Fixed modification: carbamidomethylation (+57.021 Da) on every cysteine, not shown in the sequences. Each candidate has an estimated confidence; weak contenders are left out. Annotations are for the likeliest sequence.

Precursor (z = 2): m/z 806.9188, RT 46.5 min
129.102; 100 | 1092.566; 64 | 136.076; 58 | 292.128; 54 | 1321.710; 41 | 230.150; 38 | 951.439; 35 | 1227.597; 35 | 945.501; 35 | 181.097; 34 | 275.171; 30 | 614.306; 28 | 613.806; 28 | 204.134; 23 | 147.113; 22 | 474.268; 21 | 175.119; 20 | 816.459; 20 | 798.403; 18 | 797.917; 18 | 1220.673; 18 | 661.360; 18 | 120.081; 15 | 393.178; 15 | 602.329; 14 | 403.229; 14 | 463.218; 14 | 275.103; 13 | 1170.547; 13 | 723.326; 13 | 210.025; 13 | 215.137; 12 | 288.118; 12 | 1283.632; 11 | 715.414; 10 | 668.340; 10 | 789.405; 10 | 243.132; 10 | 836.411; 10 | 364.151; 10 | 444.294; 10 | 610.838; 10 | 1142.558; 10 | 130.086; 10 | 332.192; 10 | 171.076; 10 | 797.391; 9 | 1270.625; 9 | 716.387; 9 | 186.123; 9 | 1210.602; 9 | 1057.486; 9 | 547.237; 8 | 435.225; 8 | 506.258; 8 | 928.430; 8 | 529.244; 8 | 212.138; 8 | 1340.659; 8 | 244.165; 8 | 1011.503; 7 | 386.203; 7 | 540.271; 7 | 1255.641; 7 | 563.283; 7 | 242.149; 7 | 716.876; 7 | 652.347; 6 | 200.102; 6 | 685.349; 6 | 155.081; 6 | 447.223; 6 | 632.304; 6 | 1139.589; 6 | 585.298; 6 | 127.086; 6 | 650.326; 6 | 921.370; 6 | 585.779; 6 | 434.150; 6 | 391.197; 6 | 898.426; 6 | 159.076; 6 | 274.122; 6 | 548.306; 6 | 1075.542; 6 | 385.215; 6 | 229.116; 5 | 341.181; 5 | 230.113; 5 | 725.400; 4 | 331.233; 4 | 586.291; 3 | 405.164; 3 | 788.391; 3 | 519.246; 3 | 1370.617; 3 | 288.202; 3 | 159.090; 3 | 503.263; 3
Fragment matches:
147.113 → y1
204.134 → y2
275.171 → y3
403.229 → y4
474.268 → y5
602.329 → y6
715.414 → y7
816.459 → y8
945.501 → y9
1092.566 → y10
1220.673 → y11
610.838 → y11^2+
1321.710 → y12
661.360 → y12^2+
725.400 → y13^2+
292.128 → b2
393.178 → b3
668.340 → b5
797.391 → b6
898.426 → b7
1011.503 → b8
506.258 → b8^2+
1139.589 → b9
1210.602 → b10
129.102 → y1-18
130.086 → y1-17
186.123 → y2-18
386.203 → y4-17
585.298 → y6-17
1075.542 → y10-17
652.347 → y12-18^2+
716.387 → y13-18^2+
716.876 → y13-17^2+
274.122 → b2-18
275.103 → b2-17
503.263 → b4-18
650.326 → b5-18
797.917 → parent-18^2+
798.403 → parent-17^2+
200.102 → internal QA
212.138 → internal TK-18
215.137 → internal TL
230.113 → internal QT
230.150 → internal TK
242.149 → internal LQ
120.081 → immonium F
136.076 → immonium Y
First choice: YQTKFETLQAQAGK
Estimated confidence: secure, 99%
Next best: nothing close
Mods: none | Chemical formula: C72H113N19O23 | Intensity explained: 61% | Backbone bonds with an ion: 13 of 13 | Protein's organism: Homo sapiens | Observed mass: 1611.823 Da | Order not shown by the fragments: none

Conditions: The sample originates from Homo sapiens. Sample conditions: material: lung tissue; clinical group: adjacent non-malignant lung tissue; method: nanoLC-MS/MS, Q Exactive Plus, data-dependent, label-free. The experiment used HCD for fragmentation.